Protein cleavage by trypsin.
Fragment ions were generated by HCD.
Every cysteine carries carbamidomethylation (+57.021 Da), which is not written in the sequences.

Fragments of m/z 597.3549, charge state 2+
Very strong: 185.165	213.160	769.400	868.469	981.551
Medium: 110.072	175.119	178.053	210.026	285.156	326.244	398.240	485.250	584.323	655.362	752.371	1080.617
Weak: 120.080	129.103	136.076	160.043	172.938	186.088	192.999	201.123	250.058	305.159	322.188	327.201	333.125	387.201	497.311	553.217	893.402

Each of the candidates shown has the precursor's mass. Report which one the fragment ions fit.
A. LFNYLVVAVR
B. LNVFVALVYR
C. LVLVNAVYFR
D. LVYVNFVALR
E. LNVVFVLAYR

It is C, LVLVNAVYFR. Series b and y, matched ions: 2 for A, 3 for B, 11 for C, 4 for D and 3 for E.

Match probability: 99%
Labelled peaks:
mz,ion
120.080,imm F
136.076,imm Y
175.119,y1
185.165,a2
186.088,int(NA)
213.160,b2
285.156,int(VNA)
305.159,y2-NH3
322.188,y2
326.244,b3
327.201,int(LVN)
398.240,int(LVNA)
485.250,y3
584.323,y4
655.362,y5
752.371,y6-NH3
769.400,y6
868.469,y7
981.551,y8
1080.617,y9